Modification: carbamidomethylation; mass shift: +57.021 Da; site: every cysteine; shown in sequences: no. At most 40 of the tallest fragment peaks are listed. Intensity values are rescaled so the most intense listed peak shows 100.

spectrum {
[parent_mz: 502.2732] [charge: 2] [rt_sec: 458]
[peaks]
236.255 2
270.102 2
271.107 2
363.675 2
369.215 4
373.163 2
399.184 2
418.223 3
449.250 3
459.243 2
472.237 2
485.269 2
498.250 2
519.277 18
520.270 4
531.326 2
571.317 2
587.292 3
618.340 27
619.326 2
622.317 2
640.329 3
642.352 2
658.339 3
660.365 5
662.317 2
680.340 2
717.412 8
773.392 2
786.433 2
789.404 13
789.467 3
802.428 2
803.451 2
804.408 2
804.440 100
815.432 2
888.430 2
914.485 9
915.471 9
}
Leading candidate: AQSVVTEAAK
Confidence in the match: 99%
Elemental formula: C42H74N12O16; Calculated monoisotopic mass: 1002.5346 Da; Error: -2.7 ppm; Neutral mass: 1002.532 Da
Explained peaks:
270.102,b3-NH3
418.223,y4
485.269,b5
519.277,y5
618.340,y6
717.412,y7
786.433,y8-H2O
804.440,y8
914.485,y9-H2O
915.471,y9-NH3

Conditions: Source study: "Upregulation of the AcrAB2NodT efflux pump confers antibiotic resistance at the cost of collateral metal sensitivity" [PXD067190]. Sampled organism(s): Caulobacter vibrioides. Conditions of this sample: material: whole cells (total protein fraction). The proteins had been digested by trypsin. Instrument = timsTOF Pro.